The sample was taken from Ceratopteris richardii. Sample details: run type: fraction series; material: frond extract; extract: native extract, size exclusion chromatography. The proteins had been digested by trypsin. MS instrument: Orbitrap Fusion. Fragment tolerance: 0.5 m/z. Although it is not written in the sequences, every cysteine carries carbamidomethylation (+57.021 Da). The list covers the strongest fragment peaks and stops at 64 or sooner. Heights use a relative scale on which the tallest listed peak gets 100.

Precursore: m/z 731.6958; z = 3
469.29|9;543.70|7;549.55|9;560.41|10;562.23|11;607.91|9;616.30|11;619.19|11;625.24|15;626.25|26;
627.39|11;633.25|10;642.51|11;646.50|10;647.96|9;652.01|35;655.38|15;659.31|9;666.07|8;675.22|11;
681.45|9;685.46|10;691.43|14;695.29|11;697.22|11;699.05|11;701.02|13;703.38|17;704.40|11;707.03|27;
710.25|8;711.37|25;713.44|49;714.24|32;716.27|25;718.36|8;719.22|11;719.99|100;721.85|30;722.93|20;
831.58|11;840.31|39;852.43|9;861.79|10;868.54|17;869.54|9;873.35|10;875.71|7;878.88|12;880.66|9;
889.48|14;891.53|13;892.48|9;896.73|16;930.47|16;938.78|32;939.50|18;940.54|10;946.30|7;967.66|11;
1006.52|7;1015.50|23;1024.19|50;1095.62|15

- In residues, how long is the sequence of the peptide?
  The peptide has 21 residues.

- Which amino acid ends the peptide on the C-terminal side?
  That is lysine (K).

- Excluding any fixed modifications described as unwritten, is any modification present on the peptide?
  None to report.

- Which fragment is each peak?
  y6 at 616.30; y8 +FQ at 891.53; y10 +GF at 1095.62; b6 at 625.24; b13^2+ at 652.01; b16^2+ +FQT at 840.31; b17^2+ +V at 889.48; b18^2+ +V at 938.78; b19^2+ +G at 967.66; b20^2+ +L at 1024.19; y8 isotope at 892.48

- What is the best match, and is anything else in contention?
  HADFPGSNNGTGFFQTVVGLK [almost certain]

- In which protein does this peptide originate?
  Phosphoribulokinase (KP509_37G044300, A0A8T2Q8H4), residues 371 to 391.